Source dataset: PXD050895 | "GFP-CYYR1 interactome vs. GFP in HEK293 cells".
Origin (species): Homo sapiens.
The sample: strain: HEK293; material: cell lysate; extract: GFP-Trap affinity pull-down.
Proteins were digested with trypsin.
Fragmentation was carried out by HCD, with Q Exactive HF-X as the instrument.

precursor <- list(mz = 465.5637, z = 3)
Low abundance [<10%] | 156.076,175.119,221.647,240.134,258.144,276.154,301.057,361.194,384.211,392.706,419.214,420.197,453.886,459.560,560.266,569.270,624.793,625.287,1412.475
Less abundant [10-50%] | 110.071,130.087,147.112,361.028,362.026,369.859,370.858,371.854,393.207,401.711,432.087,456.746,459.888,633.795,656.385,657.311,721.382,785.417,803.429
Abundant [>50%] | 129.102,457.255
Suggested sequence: KEEESAGGTKGSSK 0.90
Molecular formula: C55H95N17O25; Mass error: +0.6 ppm; Bond coverage: 4 of 13; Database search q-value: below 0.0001; Protein: NEDD8-conjugating enzyme Ubc12 (UBE2M, P61081); Residues: 12-25; Organism: Homo sapiens; Order not fixed by the main ion series: E3-A6, G7-S13
Ions assigned:
y1 147.112
y8 721.382
y8^2+ 361.194
y12^2+ 569.270
y13^2+ 633.795
b2 258.144
b13^2+ 624.793
y1-H2O 129.102
y1-NH3 130.087
y12-H2O^2+ 560.266
b2-H2O 240.134
p-H2O^3+ 459.560
p-NH3^3+ 459.888